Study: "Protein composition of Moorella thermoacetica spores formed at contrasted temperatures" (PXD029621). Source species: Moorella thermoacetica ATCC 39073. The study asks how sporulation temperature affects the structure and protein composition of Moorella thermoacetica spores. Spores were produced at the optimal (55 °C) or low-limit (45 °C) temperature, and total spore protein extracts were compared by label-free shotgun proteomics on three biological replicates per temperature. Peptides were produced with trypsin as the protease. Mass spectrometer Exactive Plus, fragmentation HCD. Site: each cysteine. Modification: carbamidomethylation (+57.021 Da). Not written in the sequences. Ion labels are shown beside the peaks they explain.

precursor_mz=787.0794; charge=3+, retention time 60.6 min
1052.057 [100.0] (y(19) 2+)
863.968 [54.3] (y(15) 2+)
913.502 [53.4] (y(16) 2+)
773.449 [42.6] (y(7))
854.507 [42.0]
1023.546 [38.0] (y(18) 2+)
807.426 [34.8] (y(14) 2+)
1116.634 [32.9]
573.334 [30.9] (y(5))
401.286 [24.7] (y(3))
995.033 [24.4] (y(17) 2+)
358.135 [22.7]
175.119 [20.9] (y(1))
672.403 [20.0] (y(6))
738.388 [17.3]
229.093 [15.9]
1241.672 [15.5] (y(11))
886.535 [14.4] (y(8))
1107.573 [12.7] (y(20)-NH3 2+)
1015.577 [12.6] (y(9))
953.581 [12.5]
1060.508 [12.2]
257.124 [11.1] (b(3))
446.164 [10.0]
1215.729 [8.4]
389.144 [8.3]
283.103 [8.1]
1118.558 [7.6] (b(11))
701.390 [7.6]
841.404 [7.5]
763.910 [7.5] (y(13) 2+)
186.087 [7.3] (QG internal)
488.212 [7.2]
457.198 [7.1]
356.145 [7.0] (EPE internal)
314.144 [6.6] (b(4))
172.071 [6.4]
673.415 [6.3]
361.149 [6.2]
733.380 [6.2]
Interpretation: GAQGGYVLSREPEEITVGDIIR
Reliability: very high, 99%
Molecular formula: C102H167N29O35
Calculated mass: 2358.2179 Da
Explained intensity: 69%
Bonds covered: 15 of 21
Species: Moorella thermoacetica
Precursor neutral mass: 2358.216 Da
Order not shown by the fragments: G1-Q3, R10-E11, P12-E13, G18-D19